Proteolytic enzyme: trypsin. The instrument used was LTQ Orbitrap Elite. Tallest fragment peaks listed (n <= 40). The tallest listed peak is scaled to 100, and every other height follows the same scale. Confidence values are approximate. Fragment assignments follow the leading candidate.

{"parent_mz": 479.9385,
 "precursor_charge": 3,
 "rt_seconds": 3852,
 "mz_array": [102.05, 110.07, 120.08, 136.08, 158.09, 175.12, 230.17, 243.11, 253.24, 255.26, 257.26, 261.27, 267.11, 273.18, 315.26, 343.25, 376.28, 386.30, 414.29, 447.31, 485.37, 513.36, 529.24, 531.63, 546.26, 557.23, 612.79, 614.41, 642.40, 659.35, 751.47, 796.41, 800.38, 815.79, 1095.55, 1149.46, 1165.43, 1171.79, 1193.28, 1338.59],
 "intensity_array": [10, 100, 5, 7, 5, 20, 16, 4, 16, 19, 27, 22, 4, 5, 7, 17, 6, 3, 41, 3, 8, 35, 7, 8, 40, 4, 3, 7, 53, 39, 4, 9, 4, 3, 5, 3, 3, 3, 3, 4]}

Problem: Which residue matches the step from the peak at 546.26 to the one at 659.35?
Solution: The difference is 113.09, which corresponds to leucine or isoleucine (L/I), residue mass 113.08.

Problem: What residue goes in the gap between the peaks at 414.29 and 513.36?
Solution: Gap 99.07: valine (V), residue mass 99.07.

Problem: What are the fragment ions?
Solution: 175.12 y1 +R, 546.26 y4 +NQE, 659.35 y5 +L, 796.41 y6 +H, 1095.55 y9 +AVE, 343.25 b1 +[TMT6plex]-I, 414.29 b2 +A, 513.36 b3 +V, 642.40 b4 +E, 158.09 y1-NH3, 529.24 y4-NH3, 315.26 a1, 386.30 a2, 485.37 a3, 614.41 a4, 243.11 internal-NQ, 267.11 internal-EH, 102.05 Imm-E, 110.07 Imm-H, 230.17 tag ion

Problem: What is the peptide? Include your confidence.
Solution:
1. [TMT6plex]-IAVEHLNQER	high, 99%

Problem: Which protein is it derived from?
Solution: Caspase family p20 domain-containing protein (MGAL_10B056967, A0A8B6H766), residues 31 to 40.

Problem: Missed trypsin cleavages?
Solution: There are none.